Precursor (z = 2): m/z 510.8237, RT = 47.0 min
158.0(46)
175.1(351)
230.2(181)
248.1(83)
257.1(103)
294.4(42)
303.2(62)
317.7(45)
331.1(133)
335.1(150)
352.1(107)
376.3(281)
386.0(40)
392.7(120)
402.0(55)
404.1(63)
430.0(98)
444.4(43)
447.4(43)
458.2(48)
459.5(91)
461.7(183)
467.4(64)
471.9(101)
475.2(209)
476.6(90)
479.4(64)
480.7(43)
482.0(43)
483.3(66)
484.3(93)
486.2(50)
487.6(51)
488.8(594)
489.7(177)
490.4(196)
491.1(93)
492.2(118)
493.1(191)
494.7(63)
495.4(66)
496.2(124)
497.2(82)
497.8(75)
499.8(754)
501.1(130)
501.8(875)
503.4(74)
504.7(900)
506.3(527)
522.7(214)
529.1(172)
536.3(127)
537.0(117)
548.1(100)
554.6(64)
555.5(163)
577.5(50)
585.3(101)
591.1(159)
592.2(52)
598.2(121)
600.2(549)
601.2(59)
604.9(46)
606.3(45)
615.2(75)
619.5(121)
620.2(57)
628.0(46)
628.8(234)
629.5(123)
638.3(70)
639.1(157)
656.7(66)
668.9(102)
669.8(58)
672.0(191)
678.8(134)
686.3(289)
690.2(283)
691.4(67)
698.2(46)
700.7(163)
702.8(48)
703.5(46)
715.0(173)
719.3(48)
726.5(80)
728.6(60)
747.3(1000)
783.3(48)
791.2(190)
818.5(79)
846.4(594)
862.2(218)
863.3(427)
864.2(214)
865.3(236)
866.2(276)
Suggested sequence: [+229.1629]-TVVAFVR
Posterior probability: 95%
Modified residues: a TMT 6/10/11-plex tag on the N-terminus
Chemical formula: C45[13C]4H82N11[15N]O11
Calculated monoisotopic mass: 1019.6331 Da
Precursor error: -0.2 ppm
Explained intensity: 29%
Backbone bonds with an ion: 6 of 6
Protein: Sodium-driven chloride bicarbonate exchanger (Slc4a10, Q5DTL9)
Protein's organism: Mus musculus
Precursor neutral mass: 1019.633 Da
Peaks accounted for: 747.3 b5, 501.8 precursor-H2O++, 846.4 b6, 600.2 b4, 175.1 y1, 690.2 y6, 529.1 b3, 591.1 y5, 331.1 b1, 492.2 y4, 430.0 b2, 691.4 y6 M+1, 404.1 y3-NH3, 303.2 a1, 601.2 b4 M+1, 592.2 y5 M+1, 719.3 a5, 158.0 y1-NH3

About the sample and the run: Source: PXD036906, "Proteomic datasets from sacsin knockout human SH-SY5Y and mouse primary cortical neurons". The biological material was derived from Mus musculus. Digestion protease: trypsin. These are CID spectra. Fragments were measured at unit resolution, so match them within 0.5 m/z.